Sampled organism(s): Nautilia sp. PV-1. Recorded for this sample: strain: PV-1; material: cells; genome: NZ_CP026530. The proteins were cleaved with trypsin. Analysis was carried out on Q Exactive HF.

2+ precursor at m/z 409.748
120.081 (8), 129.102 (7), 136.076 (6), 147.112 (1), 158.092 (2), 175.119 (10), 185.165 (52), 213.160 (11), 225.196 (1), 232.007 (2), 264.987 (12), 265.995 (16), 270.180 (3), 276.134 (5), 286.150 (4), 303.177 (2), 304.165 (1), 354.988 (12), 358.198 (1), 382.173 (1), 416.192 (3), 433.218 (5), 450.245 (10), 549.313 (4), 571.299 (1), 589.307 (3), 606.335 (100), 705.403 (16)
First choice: LVGVFQR
Assignment confidence: 99%
Modifications: none; Formula: C38H63N11O9; Share of listed intensity explained: 79%; Bond coverage: 6 of 6; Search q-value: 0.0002; From protein: Small ribosomal subunit protein uS4 (rpsD, B9L6T8); Location: 180-186; Observed mass: 817.481 Da
Annotated peaks:
120.08  imm(F)
158.09  y1-NH3
175.12  y1
185.17  a2
213.16  b2
270.18  b3
276.13  internal FQ
286.15  y2-NH3
303.18  y2
304.17  internal GVF
433.22  y3-NH3
450.25  y3
549.31  y4
589.31  y5-NH3
606.34  y5
705.40  y6